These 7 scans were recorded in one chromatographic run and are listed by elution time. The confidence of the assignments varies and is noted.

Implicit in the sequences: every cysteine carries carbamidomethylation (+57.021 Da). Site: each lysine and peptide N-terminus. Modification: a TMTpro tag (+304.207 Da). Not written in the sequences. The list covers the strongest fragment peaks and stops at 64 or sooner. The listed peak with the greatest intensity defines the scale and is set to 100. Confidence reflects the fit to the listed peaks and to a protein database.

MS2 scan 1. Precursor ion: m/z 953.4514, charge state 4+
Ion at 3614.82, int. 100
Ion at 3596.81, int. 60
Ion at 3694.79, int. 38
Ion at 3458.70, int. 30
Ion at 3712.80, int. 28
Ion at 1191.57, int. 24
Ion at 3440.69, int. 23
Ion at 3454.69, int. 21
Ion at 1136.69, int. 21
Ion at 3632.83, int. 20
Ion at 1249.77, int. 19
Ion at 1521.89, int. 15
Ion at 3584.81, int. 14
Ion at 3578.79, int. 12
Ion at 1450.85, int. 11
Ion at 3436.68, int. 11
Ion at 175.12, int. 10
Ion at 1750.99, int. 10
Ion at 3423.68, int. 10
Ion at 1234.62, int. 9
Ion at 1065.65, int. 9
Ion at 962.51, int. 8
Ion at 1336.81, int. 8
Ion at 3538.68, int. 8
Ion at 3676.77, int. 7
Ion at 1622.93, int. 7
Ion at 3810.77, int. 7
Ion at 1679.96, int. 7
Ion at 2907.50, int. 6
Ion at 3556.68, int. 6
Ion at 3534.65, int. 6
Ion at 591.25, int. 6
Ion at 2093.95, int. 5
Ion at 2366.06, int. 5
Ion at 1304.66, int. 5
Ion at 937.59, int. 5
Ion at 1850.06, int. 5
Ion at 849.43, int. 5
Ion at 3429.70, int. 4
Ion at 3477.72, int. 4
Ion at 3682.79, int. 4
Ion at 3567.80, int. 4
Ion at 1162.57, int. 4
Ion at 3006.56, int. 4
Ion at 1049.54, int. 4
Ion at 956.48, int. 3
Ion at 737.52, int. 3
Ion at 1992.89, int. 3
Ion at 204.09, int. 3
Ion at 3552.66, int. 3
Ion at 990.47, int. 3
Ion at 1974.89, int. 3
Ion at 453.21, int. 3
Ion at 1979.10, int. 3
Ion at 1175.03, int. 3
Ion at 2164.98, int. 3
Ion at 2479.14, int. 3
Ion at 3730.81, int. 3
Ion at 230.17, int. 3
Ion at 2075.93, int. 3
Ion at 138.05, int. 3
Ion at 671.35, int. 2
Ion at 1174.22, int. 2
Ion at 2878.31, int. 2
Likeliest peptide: KAEGAALSNATGAVESTSQAGDRGS(+79.97)VSS(+79.97)YDR
How sure: 10%
Next best: KAEGAALSNATGAVESTSQAGDRGS(+79.97)VS(+79.97)SYDR - 10%; KAEGAALSNATGAVES(+79.97)TSQAGDRGSVSS(+79.97)YDR - 10%; KAEGAALSNATGAVESTSQAGDRGSVS(+79.97)S(+79.97)YDR - 10%
Explained peaks (first sequence): [(175.12, "y1+"), (453.21, "y3+"), (737.52, "b1+"), (937.59, "b3+"), (1065.65, "b5+"), (1136.69, "b6+"), (1249.77, "b7+"), (1304.66, "b22-NH3++"), (1336.81, "b8+"), (1450.85, "b9+"), (1521.89, "b10+"), (1622.93, "b11+"), (1679.96, "b12+"), (1750.99, "b13+"), (1850.06, "b14+"), (1979.10, "b15+"), (2907.50, "b25-H3PO4+"), (3006.56, "b26-H3PO4+"), (3423.68, "b29-H3PO4+"), (3538.68, "b30-H3PO4+"), (3810.77, "parent+")]

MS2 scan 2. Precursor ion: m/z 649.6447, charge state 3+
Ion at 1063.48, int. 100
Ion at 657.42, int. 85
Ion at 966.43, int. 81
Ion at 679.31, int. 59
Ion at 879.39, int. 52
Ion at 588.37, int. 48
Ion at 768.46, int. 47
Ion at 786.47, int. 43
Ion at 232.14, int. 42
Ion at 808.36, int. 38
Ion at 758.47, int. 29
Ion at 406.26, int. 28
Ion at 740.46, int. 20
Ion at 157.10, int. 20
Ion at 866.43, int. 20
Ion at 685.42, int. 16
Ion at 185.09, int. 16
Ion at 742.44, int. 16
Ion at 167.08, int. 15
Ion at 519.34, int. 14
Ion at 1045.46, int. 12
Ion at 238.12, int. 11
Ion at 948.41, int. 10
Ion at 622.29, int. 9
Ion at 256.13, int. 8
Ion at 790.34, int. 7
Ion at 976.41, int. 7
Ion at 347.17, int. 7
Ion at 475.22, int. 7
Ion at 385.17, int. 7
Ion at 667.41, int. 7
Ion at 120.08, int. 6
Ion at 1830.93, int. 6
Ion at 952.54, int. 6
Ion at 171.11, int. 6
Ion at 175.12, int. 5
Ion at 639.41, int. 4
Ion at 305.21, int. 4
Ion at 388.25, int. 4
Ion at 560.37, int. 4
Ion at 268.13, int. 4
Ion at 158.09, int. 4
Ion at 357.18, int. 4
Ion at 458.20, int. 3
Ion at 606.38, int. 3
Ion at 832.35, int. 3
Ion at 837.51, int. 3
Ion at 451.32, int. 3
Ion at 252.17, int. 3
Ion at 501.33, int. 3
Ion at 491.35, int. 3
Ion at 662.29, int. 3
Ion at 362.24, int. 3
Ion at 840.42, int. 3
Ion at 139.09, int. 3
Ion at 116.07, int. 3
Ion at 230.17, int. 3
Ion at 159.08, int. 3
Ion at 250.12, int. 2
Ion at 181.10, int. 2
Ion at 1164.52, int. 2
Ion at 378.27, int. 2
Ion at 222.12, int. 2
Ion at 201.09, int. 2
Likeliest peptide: TLS(+79.97)PTPSAEGFQDGR
How sure: 98%
Next best: none
Calculated mass: 1945.9107 Da
Bond coverage: 13 of 14
Explained peaks: [(120.08, "imm F"), (157.10, "int(PS-CO)"), (158.09, "y1-NH3+"), (159.08, "int(SA)"), (167.08, "int(PS-H2O)"), (175.12, "y1+"), (185.09, "int(PS)"), (201.09, "int(AE)"), (232.14, "y2+"), (238.12, "y4++"), (256.13, "int(PSA)"), (305.21, "tag ion"), (347.17, "y3+"), (357.18, "int(TPSA)"), (378.27, "a1+"), (385.17, "int(PSAE)"), (406.26, "b1+"), (458.20, "y4-NH3+"), (475.22, "y4+"), (491.35, "a2+"), (501.33, "b2-H2O+"), (519.34, "b2+"), (588.37, "b3-H3PO4+"), (622.29, "y5+"), (662.29, "y6-NH3+"), (679.31, "y6+"), (685.42, "b4-H3PO4+"), (786.47, "b5-H3PO4+"), (790.34, "y7-H2O+"), (808.36, "y7+"), (866.43, "b5-H2O+"), (879.39, "y8+"), (948.41, "y9-H2O+"), (966.43, "y9+"), (1045.46, "y10-H2O+"), (1063.48, "y10+"), (1164.52, "y11+")]

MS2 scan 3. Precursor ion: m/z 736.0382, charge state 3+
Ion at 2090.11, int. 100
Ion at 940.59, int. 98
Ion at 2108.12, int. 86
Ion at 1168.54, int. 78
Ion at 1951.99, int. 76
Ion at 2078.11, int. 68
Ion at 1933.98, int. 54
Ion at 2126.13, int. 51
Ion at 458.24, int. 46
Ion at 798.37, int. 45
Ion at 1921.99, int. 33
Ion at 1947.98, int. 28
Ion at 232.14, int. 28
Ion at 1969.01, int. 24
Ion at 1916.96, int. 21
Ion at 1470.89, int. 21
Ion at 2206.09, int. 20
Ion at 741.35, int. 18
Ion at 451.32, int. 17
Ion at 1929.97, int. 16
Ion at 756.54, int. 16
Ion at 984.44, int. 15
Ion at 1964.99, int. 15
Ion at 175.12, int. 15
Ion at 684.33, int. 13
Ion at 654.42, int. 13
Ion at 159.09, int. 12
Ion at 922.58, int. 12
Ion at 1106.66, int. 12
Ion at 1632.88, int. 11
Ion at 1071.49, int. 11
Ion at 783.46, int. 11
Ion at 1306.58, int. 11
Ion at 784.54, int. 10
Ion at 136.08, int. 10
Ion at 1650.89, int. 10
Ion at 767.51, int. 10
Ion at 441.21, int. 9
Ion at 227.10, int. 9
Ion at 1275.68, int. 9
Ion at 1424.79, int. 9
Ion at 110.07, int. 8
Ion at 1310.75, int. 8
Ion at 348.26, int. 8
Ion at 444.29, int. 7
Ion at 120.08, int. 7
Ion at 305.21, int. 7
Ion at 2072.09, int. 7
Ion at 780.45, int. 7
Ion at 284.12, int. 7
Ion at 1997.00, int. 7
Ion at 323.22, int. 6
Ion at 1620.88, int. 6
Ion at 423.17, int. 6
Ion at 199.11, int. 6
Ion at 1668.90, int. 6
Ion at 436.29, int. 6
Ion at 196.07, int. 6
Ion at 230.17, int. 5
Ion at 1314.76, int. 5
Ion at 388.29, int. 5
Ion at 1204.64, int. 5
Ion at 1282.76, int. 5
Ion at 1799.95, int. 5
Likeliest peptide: RPLLSS(+79.97)PSWGGPEPEGR
How sure: 95%
Next best: none
Calculated mass: 2205.0904 Da
Bond coverage: 11 of 16
Explained peaks: [(159.09, "imm W"), (175.12, "y1+"), (232.14, "y2+"), (284.12, "int(GPE)"), (305.21, "tag ion"), (436.29, "b5++"), (441.21, "y4-NH3+"), (458.24, "y4+"), (654.42, "b3-NH3+"), (684.33, "y6+"), (741.35, "y7+"), (756.54, "a4+"), (767.51, "b4-NH3+"), (784.54, "b4+"), (798.37, "y8+"), (940.59, "b6-H3PO4+"), (984.44, "y9+"), (1071.49, "y10+"), (1168.54, "y11+"), (1204.64, "b8-H2O+"), (1310.75, "b9-H3PO4+"), (1424.79, "b11-H3PO4+"), (1650.89, "b13-H3PO4+"), (2206.09, "parent+")]

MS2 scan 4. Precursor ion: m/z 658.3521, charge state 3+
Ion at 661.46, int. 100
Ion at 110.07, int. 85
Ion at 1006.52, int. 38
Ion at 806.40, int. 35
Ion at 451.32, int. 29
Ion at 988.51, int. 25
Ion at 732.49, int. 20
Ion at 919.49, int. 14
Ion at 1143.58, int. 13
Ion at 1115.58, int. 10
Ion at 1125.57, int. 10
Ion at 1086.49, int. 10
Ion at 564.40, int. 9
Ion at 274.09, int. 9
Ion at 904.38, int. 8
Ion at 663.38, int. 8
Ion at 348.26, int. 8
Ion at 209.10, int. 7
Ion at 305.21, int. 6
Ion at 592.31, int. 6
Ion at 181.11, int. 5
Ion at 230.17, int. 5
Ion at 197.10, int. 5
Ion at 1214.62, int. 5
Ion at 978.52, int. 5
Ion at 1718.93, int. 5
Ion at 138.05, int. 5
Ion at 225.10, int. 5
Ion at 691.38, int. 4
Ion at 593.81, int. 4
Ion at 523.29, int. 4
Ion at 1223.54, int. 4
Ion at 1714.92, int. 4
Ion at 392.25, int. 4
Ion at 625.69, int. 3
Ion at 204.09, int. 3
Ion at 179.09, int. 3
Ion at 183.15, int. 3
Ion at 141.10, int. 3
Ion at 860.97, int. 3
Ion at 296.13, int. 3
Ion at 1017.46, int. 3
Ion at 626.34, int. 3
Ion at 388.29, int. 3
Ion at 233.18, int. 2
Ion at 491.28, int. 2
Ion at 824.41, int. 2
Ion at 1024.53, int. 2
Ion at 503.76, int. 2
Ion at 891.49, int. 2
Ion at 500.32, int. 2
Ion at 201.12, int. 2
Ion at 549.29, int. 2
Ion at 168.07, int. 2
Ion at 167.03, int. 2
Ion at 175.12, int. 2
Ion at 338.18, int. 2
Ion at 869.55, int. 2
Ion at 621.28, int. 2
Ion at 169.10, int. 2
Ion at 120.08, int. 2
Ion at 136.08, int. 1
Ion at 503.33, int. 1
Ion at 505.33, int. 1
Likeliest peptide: SMS(+79.97)VDLSHAPLK
How sure: 99%
Next best: none
Calculated mass: 1972.0350 Da
Bond coverage: 9 of 11
Explained peaks: [(110.07, "imm H"), (141.10, "int(AP-CO)"), (169.10, "int(AP)"), (181.11, "int(HA-CO)"), (197.10, "int(SH-CO)"), (201.12, "int(LS)"), (209.10, "int(HA)"), (225.10, "int(SH)"), (296.13, "int(SHA)"), (305.21, "tag ion"), (338.18, "int(LSH)"), (392.25, "b1+"), (451.32, "y1+"), (523.29, "b2+"), (564.40, "y2+"), (592.31, "b3-H3PO4+"), (621.28, "b8++"), (625.69, "parent-H3PO4+++"), (661.46, "y3+"), (691.38, "b4-H3PO4+"), (732.49, "y4+"), (806.40, "b5-H3PO4+"), (869.55, "y5+"), (904.38, "b5+"), (919.49, "b6-H3PO4+"), (1006.52, "b7-H3PO4+"), (1017.46, "b6+"), (1086.49, "b7-H2O+"), (1143.58, "b8-H3PO4+"), (1214.62, "b9-H3PO4+"), (1223.54, "b8-H2O+")]

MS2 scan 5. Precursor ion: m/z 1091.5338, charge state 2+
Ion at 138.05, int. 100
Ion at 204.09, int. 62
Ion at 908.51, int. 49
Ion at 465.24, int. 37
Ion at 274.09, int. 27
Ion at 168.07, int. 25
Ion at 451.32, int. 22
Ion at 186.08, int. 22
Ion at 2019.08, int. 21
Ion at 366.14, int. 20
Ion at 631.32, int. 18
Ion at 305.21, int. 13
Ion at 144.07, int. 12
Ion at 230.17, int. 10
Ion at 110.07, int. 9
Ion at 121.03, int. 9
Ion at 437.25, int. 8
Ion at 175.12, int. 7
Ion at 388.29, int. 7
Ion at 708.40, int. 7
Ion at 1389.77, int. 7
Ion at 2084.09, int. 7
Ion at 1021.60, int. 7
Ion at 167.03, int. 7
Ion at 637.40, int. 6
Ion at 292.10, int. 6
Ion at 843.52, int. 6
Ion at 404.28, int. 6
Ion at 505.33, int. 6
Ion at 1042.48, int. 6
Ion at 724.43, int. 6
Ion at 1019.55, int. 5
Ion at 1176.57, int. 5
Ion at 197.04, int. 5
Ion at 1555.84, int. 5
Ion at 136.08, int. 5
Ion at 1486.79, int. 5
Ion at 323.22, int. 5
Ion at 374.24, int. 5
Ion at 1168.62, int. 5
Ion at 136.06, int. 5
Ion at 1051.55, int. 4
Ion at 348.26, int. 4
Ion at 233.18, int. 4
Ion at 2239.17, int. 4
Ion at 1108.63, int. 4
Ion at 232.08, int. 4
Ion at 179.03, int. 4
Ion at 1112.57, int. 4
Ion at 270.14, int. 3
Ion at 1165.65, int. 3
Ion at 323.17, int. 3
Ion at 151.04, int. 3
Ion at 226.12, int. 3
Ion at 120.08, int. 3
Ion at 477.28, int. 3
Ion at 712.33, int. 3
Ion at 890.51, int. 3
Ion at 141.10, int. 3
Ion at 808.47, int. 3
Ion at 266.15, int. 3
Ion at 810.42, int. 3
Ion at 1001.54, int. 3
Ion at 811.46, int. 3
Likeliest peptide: CPS(+79.97)PTM(+15.99)SLPSSWK
How sure: 95%
Next best: none
Calculated mass: 2181.0497 Da
Bond coverage: 8 of 12
Explained peaks: [(305.21, "tag ion"), (437.25, "a1+"), (451.32, "y1+"), (465.24, "b1+"), (631.32, "b3-H3PO4+"), (637.40, "y2+"), (724.43, "y3+"), (810.42, "y12-H3PO4++"), (811.46, "y4+"), (890.51, "y5-H2O+"), (908.51, "y5+"), (1021.60, "y6+"), (1108.63, "y7+"), (1176.57, "b8-H3PO4+"), (1389.77, "y10-CH4SO+")]

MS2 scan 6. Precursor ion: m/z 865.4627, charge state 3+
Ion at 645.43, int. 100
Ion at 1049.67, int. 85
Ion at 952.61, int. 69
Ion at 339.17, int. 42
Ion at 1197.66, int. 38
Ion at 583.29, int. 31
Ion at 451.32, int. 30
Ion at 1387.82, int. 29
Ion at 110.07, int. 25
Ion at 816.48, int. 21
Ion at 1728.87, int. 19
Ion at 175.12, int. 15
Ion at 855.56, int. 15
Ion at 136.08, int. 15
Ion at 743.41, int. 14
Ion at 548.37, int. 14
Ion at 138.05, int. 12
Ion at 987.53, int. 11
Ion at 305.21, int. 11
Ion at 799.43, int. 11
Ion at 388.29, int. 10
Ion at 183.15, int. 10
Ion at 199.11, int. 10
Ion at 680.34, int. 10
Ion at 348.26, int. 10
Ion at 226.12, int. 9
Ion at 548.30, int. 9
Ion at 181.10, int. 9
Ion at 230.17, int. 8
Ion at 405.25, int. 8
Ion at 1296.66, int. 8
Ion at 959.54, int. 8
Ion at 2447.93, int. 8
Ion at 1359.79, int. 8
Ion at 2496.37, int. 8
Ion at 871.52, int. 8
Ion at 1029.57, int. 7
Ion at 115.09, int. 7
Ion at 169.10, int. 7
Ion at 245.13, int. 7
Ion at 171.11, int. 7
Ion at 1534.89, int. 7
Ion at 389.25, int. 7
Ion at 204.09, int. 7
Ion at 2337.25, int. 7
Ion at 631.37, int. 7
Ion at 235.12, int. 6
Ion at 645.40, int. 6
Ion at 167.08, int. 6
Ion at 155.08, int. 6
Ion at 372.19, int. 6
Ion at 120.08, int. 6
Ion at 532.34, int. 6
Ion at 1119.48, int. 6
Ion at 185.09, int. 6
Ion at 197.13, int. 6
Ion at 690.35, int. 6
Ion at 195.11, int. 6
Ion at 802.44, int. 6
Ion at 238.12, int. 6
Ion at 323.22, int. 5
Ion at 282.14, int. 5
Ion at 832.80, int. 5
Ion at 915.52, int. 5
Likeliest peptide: TRT(+79.97)PASINATPANINLADLTR
How sure: 65%
Next best: T(+79.97)RTPASINATPANINLADLTR - 15%; TRTPAS(+79.97)INATPANINLADLTR - 5%
Explained peaks (first sequence): [(175.12, "y1+"), (305.21, "tag ion"), (372.19, "b3++"), (389.25, "y3+"), (645.40, "b3-H3PO4+"), (690.35, "b10-H2O++"), (802.44, "y7+"), (832.80, "parent-H3PO4+++"), (915.52, "y8+"), (1029.57, "y9+"), (1197.66, "y11+"), (1296.66, "b9+")]

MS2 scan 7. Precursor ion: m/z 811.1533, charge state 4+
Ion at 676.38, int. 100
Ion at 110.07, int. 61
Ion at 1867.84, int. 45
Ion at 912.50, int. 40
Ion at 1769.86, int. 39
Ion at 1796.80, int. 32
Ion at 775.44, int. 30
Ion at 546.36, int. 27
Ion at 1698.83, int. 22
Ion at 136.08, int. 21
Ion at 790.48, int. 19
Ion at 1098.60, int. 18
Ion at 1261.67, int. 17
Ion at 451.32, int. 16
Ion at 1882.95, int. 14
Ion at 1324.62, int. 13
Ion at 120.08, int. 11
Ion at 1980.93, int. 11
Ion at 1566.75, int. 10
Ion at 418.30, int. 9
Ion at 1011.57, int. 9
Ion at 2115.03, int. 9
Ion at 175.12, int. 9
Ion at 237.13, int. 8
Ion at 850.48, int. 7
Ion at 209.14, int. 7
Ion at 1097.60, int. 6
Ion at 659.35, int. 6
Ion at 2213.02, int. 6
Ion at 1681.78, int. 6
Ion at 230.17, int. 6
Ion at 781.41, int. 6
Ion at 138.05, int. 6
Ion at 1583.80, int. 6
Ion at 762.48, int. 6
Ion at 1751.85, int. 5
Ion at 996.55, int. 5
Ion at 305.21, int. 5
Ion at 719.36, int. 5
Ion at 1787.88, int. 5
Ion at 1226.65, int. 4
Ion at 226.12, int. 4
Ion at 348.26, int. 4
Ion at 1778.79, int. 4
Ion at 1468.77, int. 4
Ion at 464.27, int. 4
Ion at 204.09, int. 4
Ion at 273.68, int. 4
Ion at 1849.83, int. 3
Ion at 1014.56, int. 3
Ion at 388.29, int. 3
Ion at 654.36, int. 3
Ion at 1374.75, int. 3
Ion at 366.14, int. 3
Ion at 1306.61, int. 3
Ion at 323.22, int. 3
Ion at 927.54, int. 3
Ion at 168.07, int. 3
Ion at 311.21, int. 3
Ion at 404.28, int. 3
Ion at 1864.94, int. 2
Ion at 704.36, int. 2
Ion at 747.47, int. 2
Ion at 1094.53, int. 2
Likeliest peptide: LQPFHS(+79.97)TELEDDAIYSVHVPAGLYR
How sure: 85%
Next best: LQPFHST(+79.97)ELEDDAIYSVHVPAGLYR - 15%
Calculated mass: 3240.5817 Da
Bond coverage: 18 of 24
Explained peaks (first sequence): [(110.07, "imm H"), (120.08, "imm F"), (136.08, "imm Y"), (175.12, "y1+"), (209.14, "int(VH-CO)"), (226.12, "int(QP)"), (237.13, "int(VH)"), (305.21, "tag ion"), (418.30, "b1+"), (464.27, "b5++"), (546.36, "b2+"), (659.35, "y6-NH3+"), (676.38, "y6+"), (719.36, "b9++"), (762.48, "a4+"), (775.44, "y7+"), (790.48, "b4+"), (912.50, "y8+"), (927.54, "b5+"), (996.55, "b6-H3PO4+"), (1011.57, "y9+"), (1094.53, "b6+"), (1097.60, "b7-H3PO4+"), (1098.60, "y10+"), (1226.65, "b8-H3PO4+"), (1261.67, "y11+"), (1306.61, "b8-H2O+"), (1324.62, "b8+"), (1374.75, "y12+"), (1468.77, "b10-H3PO4+"), (1566.75, "b10+"), (1583.80, "b11-H3PO4+"), (1681.78, "b11+"), (1698.83, "b12-H3PO4+"), (1769.86, "b13-H3PO4+"), (1778.79, "b12-H2O+"), (1796.80, "b12+"), (1849.83, "b13-H2O+"), (1867.84, "b13+"), (1882.95, "b14-H3PO4+"), (1980.93, "b14+"), (2213.02, "b16-H2O+")]

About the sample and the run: The sample analysed here came from Rattus norvegicus. Sample conditions: material: hippocampus; time: aged (70 weeks old at start); extract: phosphopeptide enrichment; tmt mix: ethanol gavage and water gavage rats; fraction: 4. The digesting enzyme was trypsin. Instrument = Q Exactive HF.